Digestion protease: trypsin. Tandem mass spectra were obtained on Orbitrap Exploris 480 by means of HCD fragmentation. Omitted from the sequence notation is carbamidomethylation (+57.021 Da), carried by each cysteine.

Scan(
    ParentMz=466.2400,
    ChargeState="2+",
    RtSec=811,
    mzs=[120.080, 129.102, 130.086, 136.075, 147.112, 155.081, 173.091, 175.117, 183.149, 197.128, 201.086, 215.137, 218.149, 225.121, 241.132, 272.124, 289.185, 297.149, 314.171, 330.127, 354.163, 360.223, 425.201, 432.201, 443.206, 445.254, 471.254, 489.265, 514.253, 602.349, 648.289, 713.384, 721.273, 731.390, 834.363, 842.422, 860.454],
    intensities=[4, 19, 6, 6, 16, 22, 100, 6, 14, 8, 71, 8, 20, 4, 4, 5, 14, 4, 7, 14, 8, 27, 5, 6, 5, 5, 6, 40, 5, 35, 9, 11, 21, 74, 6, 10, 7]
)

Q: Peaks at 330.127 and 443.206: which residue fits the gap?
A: Gap 113.079: leucine or isoleucine (L/I), residue mass 113.084.

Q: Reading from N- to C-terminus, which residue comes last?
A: The residue is lysine (K).

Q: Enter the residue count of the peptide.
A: Residue count: 9.

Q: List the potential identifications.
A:
#1 AEEIEAAAK | 99%

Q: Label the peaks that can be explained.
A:
* 147.112 = y1
* 218.149 = y2
* 289.185 = y3
* 360.223 = y4
* 489.265 = y5
* 602.349 = y6
* 731.390 = y7
* 201.086 = b2
* 330.127 = b3
* 443.206 = b4
* 129.102 = y1-H2O
* 130.086 = y1-NH3
* 471.254 = y5-H2O
* 713.384 = y7-H2O
* 842.422 = y8-H2O
* 425.201 = b4-H2O
* 173.091 = a2
* 272.124 = int EAA
* 314.171 = int IEA